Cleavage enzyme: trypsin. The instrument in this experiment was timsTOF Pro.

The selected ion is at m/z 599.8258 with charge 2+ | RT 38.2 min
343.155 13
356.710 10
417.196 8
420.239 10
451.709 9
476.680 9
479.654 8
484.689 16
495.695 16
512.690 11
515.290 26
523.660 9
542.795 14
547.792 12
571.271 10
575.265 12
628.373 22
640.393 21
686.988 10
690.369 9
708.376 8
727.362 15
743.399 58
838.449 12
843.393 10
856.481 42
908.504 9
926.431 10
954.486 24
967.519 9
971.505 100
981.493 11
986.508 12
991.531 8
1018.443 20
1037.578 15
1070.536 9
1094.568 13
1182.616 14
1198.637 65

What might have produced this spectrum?
#1 NIDLDIPRDK (99%)

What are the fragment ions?
b3 = 343.155; y4 = 515.290; y9^2 = 542.795; b5 = 571.271; y5 = 628.373; y6 = 743.399; y7 = 856.481; y8-NH3 = 954.486; y8 = 971.505; parent = 1198.637

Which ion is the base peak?
The ion y8 accounts for m/z 971.505: the last 8 residues (DLDIPRDK), charge 1+.

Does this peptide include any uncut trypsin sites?
No cut occurred after R8, so the count is 1.

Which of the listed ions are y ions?
y4, y5, y6, y7, y8 and y9.

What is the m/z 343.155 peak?
What appears at m/z 343.155 is b3, namely the first 3 residues (NID), charge 1+.